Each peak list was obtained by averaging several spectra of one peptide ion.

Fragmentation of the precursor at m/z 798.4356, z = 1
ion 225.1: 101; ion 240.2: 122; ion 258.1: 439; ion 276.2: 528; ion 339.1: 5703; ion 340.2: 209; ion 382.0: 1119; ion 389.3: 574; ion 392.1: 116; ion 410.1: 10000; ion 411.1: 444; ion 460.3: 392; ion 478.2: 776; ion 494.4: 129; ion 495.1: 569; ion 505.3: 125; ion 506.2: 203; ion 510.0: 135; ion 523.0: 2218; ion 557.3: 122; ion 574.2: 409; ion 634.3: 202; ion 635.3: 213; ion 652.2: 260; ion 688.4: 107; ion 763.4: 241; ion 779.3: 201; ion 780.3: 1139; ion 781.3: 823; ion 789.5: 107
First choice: Q(-17.03)LNALEK
Conf.: very high
PTMs: cyclisation to pyroglutamate on Q1
Formula: C35H59N9O12
Matched intensity: 77%
Backbone bonds with an ion: 4 of 6
Protein: Thiol:disulfide interchange protein DsbC (dsbC, P0AEG6)
Taxon: Escherichia coli
Identified fragments:
  339.1 b3
  382.0 a4
  410.1 b4
  411.1 b4+i
  523.0 b5
  574.2 y5
  634.3 b6-H2O
  780.3 precursor-H2O

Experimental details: The material is from Escherichia coli. Fragmentation | CID. MS2 resolution: low (0.5 m/z tolerance).